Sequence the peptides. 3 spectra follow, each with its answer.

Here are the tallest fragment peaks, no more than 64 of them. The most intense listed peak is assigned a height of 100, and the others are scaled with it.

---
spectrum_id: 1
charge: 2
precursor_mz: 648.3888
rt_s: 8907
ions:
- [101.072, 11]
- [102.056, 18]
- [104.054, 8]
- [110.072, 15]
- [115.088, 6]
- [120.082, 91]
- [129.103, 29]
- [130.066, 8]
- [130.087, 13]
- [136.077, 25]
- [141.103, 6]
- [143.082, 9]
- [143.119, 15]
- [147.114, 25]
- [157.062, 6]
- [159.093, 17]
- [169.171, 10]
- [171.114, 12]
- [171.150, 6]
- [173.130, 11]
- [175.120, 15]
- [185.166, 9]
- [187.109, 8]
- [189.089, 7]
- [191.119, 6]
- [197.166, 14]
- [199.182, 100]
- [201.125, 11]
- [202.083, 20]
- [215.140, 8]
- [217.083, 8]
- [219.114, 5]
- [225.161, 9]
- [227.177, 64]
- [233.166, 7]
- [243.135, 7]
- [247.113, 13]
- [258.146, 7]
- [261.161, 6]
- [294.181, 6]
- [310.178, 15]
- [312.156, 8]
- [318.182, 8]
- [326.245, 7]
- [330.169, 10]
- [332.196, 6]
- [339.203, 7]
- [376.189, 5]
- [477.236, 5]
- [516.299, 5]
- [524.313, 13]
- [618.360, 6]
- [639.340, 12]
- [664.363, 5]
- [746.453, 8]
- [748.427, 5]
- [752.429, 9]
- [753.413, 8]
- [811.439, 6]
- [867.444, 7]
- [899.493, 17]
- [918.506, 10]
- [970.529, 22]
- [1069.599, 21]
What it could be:
#1 LIVAFLDTLYK (very high, 99%)
Mods: none
Intensity explained: 65%
Backbone bonds with an ion: 8 of 10
Organism: Candida albicans
Precursor neutral mass: 1294.763 Da
Order not shown by the fragments: T8-L9
Matched peaks:
m/z 120.082: immonium F
m/z 129.103: y1-H2O+
m/z 130.087: y1-NH3+
m/z 136.077: immonium Y
m/z 143.119: internal VA-CO
m/z 147.114: y1+
m/z 171.114: internal VA
m/z 189.089: internal DT-CO
m/z 191.119: internal AF-CO
m/z 199.182: a2+
m/z 215.140: internal TL
m/z 217.083: internal DT
m/z 219.114: internal AF
m/z 227.177: b2+
m/z 233.166: internal FL-CO
m/z 261.161: internal FL
m/z 310.178: y2+
m/z 312.156: internal LDT-H2O
m/z 318.182: internal VAF
m/z 326.245: b3+
m/z 330.169: internal LDT
m/z 332.196: internal AFL
m/z 376.189: internal FLD
m/z 477.236: internal FLDT
m/z 524.313: y4+
m/z 639.340: y5+
m/z 752.429: y6+
m/z 899.493: y7+
m/z 970.529: y8+
m/z 1069.599: y9+

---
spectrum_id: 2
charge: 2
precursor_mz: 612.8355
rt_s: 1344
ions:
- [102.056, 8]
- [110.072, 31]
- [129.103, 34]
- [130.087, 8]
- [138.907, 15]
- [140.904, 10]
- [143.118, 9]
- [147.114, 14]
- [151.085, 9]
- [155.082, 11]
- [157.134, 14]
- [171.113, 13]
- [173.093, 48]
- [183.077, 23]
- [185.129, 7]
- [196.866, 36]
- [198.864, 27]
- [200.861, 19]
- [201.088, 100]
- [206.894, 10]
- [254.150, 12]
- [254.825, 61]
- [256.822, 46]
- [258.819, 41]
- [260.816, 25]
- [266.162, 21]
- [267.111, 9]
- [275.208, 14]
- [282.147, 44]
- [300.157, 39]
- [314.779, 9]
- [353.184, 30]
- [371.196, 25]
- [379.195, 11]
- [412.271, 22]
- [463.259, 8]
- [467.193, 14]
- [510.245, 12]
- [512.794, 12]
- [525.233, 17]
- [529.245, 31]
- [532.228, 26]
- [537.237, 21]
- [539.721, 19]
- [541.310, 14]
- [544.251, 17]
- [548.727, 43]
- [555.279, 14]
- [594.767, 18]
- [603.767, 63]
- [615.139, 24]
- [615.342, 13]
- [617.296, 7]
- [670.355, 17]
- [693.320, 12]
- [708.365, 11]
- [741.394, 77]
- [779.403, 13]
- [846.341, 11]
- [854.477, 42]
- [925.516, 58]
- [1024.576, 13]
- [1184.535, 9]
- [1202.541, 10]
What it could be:
#1 EAVAIAEEHKK (very high, 99%)
Mods: none
Intensity explained: 51%
Backbone bonds with an ion: 9 of 10
Organism: Candida albicans
Precursor neutral mass: 1223.656 Da
Order not shown by the fragments: E1-A2
Matched peaks:
m/z 102.056: a1+
m/z 110.072: immonium H
m/z 129.103: y1-H2O+
m/z 130.087: y1-NH3+
m/z 143.118: internal AV-CO
m/z 147.114: y1+
m/z 157.134: internal AI-CO
m/z 171.113: internal AV
m/z 173.093: a2+
m/z 183.077: b2-H2O+
m/z 185.129: internal AI
m/z 201.088: b2+
m/z 266.162: internal HK
m/z 267.111: internal EH
m/z 275.208: y2+
m/z 282.147: b3-H2O+
m/z 300.157: b3+
m/z 353.184: b4-H2O+
m/z 371.196: b4+
m/z 412.271: y3+
m/z 463.259: y8++
m/z 467.193: internal AEEH
m/z 512.794: y9++
m/z 541.310: y4+
m/z 670.355: y5+
m/z 741.394: y6+
m/z 854.477: y7+
m/z 925.516: y8+
m/z 1024.576: y9+

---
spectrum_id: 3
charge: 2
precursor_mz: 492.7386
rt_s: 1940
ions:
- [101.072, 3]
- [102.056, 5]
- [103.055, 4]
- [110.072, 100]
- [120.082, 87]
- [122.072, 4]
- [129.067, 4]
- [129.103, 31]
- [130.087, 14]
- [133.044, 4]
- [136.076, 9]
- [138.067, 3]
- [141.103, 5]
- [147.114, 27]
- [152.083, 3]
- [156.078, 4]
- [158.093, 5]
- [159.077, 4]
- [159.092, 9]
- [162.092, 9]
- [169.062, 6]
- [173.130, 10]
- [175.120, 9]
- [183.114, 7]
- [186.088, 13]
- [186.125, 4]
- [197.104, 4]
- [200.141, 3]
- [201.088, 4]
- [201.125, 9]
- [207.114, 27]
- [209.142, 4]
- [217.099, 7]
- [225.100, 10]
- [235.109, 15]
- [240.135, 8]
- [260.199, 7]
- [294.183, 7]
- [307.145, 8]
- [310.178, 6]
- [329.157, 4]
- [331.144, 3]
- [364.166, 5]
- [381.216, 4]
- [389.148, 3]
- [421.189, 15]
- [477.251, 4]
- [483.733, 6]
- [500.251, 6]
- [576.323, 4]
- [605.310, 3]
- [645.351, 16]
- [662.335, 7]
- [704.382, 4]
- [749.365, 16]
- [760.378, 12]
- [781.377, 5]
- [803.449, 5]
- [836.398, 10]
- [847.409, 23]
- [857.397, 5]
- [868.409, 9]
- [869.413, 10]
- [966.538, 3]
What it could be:
#1 FSSGIAGGC[+57.0215]K at M+1 (high, 90%)
#2 HSDWINGR (very low, 5%)
More than one peptide fits the precursor and some of the fragments.
Mods: carbamidomethylation on C9
Intensity explained: 42%
Backbone bonds with an ion: 8 of 9
Precursor neutral mass: 983.463 Da (M+1 peak)
Order not shown by the fragments: I5-A6
Matched peaks, assuming the first:
m/z 120.082: immonium F
m/z 129.103: y1-H2O+
m/z 130.087: y1-NH3+
m/z 133.044: immonium C(cam)
m/z 147.114: y1+
m/z 186.088: internal AGG
m/z 207.114: a2+
m/z 217.099: b2-H2O+
m/z 235.109: b2+
m/z 307.145: y2+
m/z 364.166: y3+
m/z 421.189: y4+
m/z 605.310: y6+
m/z 662.335: y7+
m/z 749.365: y8+
m/z 836.398: y9+

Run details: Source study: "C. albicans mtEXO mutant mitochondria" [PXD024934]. The sample under study is from Candida albicans. Isolated mitochondria; filter-aided sample preparation with trypsin digestion on 30 kDa spin filters; LC-MS/MS on an LTQ Orbitrap Elite. Conditions of this sample: material: isolated mitochondria; extract: FASP trypsin digest. Digest: trypsin. Spectra were recorded on LTQ Orbitrap Elite using HCD fragmentation.